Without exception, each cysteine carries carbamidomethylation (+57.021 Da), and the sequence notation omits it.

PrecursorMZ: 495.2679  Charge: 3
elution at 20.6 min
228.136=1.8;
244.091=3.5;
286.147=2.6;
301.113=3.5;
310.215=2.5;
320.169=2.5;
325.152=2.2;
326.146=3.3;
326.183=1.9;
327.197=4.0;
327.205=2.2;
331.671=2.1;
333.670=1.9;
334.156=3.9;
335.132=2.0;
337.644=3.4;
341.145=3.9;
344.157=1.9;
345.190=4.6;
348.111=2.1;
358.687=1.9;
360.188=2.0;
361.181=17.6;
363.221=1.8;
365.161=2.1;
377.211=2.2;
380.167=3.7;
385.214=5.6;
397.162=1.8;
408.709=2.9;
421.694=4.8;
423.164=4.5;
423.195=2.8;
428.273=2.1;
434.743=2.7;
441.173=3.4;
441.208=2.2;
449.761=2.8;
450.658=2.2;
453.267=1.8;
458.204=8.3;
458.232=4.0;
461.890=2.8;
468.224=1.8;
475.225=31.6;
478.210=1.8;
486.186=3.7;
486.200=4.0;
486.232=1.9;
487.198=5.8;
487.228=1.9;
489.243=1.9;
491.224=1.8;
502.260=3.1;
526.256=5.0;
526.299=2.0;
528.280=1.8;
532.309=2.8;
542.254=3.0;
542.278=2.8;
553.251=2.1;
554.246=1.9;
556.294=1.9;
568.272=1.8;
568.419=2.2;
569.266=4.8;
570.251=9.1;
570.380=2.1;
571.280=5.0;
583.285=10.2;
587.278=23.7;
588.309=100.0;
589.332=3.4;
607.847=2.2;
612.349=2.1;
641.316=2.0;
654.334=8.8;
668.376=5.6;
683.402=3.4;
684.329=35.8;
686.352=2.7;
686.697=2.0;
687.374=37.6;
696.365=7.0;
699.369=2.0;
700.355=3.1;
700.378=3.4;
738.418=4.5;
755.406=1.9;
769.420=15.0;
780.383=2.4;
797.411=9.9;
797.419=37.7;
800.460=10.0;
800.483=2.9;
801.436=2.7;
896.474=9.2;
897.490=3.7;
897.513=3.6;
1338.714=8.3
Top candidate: TGGKNEPLVLNGER
Reliability: confident
Competing matches: nothing close
Molecular formula: C62H106N20O22
Theoretical neutral mass: 1482.7791 Da
Cleavages seen: 7 of 13
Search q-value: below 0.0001
Source protein: Aminopeptidase N (pepN, P37893)
Protein's organism: Caulobacter vibrioides
Ion assignments: 588.309: y5, 797.419: b8, 687.374: y6, 684.329: b7, 475.225: y4, 587.278: b6, 361.181: y3, 769.420: a8, 800.460: y7, 896.474: b9, 570.251: b6-NH3, 458.204: y4-NH3, 571.280: y5-NH3, 569.266: b6-H2O, 458.232: b5, 341.145: internal NEP, 334.156: b7-NH3^2, 897.513: y8, 301.113: internal NGE, 244.091: internal NE, 286.147: y2-H2O, 780.383: b8-NH3, 441.208: b5-NH3, 344.157: y3-NH3, 326.183: b4-H2O

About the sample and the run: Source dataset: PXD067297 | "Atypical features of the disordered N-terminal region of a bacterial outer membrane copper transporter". Organism of origin: Caulobacter vibrioides NA1000. Recorded for this sample: strain: NA1000; medium: PYE. Proteins were proteolysed with trypsin. What were the spectra measured on? timsTOF Pro.